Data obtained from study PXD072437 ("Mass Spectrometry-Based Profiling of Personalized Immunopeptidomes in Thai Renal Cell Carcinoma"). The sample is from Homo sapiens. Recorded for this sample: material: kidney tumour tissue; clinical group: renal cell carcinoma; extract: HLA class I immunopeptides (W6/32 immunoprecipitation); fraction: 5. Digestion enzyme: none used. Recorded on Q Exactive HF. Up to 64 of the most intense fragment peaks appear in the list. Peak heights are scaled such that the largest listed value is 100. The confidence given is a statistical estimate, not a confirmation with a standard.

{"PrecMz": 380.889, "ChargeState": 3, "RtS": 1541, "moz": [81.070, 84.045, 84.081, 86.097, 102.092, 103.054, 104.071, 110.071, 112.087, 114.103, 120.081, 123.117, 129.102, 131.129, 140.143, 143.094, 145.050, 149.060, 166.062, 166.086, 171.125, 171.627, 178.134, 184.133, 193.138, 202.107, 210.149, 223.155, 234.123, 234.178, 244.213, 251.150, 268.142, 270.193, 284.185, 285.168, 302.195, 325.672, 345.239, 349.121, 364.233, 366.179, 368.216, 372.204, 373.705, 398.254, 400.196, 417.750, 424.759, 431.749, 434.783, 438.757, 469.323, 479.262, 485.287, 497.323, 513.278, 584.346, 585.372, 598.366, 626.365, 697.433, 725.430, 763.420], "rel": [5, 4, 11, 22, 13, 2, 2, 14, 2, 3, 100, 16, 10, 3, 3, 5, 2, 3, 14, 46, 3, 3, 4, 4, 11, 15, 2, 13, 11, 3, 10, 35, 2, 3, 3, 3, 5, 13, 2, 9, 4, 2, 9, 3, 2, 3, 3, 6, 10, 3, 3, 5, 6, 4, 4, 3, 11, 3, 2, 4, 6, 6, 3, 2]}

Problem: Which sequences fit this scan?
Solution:
- LHIDQRLVF - 0.99

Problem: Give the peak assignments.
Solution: 166.086 (y1); 251.150 (b2); 364.233 (b3); 479.262 (b4); 763.420 (b6); 438.757 (b7²⁺); 373.705 (b6-NH3²⁺); 223.155 (a2); 270.193 (RL internal); 285.168 (QR internal); 366.179 (HID internal); 398.254 (QRL internal); 400.196 (DQR internal); 497.323 (QRLV internal); 513.278 (IDQR internal); 84.045 (imm(Q-NH3)); 86.097 (imm(L/I)); 110.071 (imm(H)); 112.087 (imm(R-NH3)); 120.081 (imm(F))